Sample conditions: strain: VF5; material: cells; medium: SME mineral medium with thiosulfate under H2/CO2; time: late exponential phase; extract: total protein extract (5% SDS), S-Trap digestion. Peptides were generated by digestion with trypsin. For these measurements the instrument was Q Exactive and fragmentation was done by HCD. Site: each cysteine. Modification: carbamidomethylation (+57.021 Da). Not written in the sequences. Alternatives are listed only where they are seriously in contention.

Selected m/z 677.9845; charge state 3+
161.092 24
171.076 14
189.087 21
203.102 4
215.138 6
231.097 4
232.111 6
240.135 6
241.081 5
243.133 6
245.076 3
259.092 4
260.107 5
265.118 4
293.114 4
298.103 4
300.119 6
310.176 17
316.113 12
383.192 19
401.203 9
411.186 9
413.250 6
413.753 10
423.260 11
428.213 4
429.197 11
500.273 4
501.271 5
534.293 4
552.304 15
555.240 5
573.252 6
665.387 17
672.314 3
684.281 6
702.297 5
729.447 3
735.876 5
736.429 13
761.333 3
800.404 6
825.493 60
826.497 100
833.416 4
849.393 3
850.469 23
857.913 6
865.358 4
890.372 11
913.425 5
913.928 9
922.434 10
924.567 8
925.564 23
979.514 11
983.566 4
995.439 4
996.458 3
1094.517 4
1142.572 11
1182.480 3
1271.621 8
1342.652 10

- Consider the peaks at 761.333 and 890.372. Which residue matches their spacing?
  With a residue mass of 129.043, glutamate (E) matches the gap of 129.039.

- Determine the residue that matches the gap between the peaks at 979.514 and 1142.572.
  It works out to 163.058, which fits tyrosine (Y) (residue mass 163.063).

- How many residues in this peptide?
  Residues: 17.

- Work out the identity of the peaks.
  161.092 (a2); 171.076 (b2-H2O); 189.087 (b2); 203.102 (int TE-CO); 215.138 (int LE-CO); 231.097 (int TE); 243.133 (int LE); 245.076 (int ED); 265.118 (int EY-CO); 293.114 (int EY); 300.119 (b3-H2O); 310.176 (y2); 423.260 (y3); 428.213 (int ENAL); 534.293 (y4-H2O); 552.304 (y4); 665.387 (y5); 672.314 (p-NH3(3+)); 684.281 (b12(2+)); 735.876 (y12(2+)); 736.429 (y6); 761.333 (b7); 800.404 (y13(2+)); 849.393 (y14-NH3(2+)); 850.469 (y7); 857.913 (y14(2+)); 890.372 (b8); 913.425 (y15-H2O(2+)); 913.928 (y15-NH3(2+)); 922.434 (y15(2+)); 979.514 (y8); 1142.572 (y9); 1182.480 (b10); 1271.621 (y10); 1342.652 (y11)

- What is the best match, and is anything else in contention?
  - STEDEKAEYENALELYK | confident, 99%

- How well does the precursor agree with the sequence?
  Theory gives m/z 677.9846; the error is then -0.2 ppm.

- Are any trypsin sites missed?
  Missed cleavage count: 1; located after K6.